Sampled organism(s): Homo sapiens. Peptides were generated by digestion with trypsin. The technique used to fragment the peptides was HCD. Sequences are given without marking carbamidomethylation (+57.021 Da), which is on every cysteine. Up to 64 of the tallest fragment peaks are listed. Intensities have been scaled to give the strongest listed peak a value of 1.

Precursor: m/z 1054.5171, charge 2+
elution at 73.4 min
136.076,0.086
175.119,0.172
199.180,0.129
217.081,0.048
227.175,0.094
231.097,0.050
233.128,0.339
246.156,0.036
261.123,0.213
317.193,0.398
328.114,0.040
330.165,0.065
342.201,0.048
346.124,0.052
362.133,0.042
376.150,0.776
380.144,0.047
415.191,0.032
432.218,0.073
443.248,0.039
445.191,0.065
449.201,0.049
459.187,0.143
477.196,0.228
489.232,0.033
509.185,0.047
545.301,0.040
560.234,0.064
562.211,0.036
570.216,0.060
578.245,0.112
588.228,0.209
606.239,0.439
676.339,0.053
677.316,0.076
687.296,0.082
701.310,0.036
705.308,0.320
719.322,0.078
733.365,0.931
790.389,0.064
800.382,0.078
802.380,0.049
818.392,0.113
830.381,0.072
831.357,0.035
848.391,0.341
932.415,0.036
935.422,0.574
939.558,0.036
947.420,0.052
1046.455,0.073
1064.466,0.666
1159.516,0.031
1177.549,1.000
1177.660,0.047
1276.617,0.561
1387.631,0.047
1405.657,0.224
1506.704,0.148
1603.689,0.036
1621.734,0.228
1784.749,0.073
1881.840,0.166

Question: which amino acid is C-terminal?
That is arginine (R).

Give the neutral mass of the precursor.
2107.020 Da [(m/z − 1.00728) × 2].

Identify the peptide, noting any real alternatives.
LLPYDTEVLESN(deam)GMIDAAR
Estimated confidence: 99%

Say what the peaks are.
136.076 -> Imm-Y | 175.119 -> y(1) | 199.180 -> a(2) | 217.081 -> int(DT) | 227.175 -> b(2) | 231.097 -> int(TE) | 233.128 -> int(PY-CO) | 246.156 -> y(2) | 261.123 -> int(PY) | 317.193 -> y(3) | 328.114 -> int(DTE-H2O) | 330.165 -> int(TEV) | 342.201 -> int(EVL) | 346.124 -> int(DTE) | 362.133 -> int(YDT-H2O) | 376.150 -> int(PYD) | 380.144 -> int(YDT) | 415.191 -> y(4)-NH3 | 432.218 -> y(4) | 443.248 -> int(TEVL) | 445.191 -> int(DTEV) | 477.196 -> int(PYDT) | 489.232 -> int(LPYD) | 509.185 -> int(YDTE) | 545.301 -> y(5) | 606.239 -> int(PYDTE) | 676.339 -> y(6) | 705.308 -> int(PYDTEV) | 733.365 -> y(7) | 830.381 -> y(8)-H2O | 831.357 -> y(8)-NH3 | 848.391 -> y(8) | 932.415 -> y(17)-H2O 2+ | 935.422 -> y(9) | 1046.455 -> y(10)-H2O | 1064.466 -> y(10) | 1177.549 -> y(11) | 1276.617 -> y(12) | 1405.657 -> y(13) | 1506.704 -> y(14) | 1621.734 -> y(15) | 1881.840 -> y(17)